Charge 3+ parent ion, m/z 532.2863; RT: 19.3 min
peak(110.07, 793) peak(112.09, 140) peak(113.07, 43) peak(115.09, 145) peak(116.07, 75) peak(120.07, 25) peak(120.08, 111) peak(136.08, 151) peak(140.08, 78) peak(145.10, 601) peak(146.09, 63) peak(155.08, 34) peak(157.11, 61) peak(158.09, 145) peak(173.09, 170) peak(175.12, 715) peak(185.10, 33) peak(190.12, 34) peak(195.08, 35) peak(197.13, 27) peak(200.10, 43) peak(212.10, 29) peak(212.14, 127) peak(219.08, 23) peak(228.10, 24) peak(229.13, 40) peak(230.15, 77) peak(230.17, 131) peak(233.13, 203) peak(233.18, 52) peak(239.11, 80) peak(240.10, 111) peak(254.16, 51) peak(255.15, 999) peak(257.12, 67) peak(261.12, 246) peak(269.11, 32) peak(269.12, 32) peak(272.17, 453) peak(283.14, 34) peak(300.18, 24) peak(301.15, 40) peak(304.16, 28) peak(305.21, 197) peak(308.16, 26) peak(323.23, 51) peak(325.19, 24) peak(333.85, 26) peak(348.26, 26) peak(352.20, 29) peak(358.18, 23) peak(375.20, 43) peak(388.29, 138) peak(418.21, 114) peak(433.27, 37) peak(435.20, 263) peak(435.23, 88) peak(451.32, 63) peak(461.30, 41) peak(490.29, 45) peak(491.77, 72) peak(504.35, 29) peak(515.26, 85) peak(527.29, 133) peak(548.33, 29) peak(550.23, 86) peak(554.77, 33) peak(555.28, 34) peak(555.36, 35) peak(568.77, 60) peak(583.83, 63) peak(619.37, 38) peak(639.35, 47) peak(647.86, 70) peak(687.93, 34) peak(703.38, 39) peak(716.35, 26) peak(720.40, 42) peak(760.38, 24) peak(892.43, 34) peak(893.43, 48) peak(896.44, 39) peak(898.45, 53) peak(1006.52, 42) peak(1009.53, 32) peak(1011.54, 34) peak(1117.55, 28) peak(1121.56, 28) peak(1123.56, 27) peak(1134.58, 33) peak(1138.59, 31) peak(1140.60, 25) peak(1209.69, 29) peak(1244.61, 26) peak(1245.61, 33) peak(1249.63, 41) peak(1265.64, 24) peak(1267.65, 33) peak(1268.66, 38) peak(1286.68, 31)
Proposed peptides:
* TAQQIAK[TMTpro]DMER 99%
PTMs: a TMTpro tag on K7 | Precursor mass error: -6.2 ppm | Explained intensity: 32% | Bonds covered: 9 of 10 | Measured neutral mass: 1593.837 Da | Order not fixed by the main ion series: T1-A2
Peak annotations: 175.12 [y1]; 304.16 [y2]; 435.20 [y3]; 550.23 [y4]; 491.77 [y5 2+]; 527.29 [y6 2+]; 583.83 [y7 2+]; 647.86 [y8 2+]; 173.09 [b2]; 301.15 [b3]; 157.11 [y1-H2O]; 158.09 [y1-NH3]; 639.35 [y8-NH3 2+]; 703.38 [y9-NH3 2+]; 155.08 [b2-H2O]; 283.14 [b3-H2O]; 145.10 [a2]; 619.37 [int AK[TMTpro]D]; 112.09 [immonium R-NH3]; 305.21 [intact tag]

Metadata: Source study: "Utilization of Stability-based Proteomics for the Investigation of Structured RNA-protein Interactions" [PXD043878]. Sampled organism(s): Homo sapiens. Experimental condition: strain: LNCaP; material: nuclear lysate. Protease: trypsin. The instrument was Orbitrap Exploris 480, and the fragmentation method was HCD.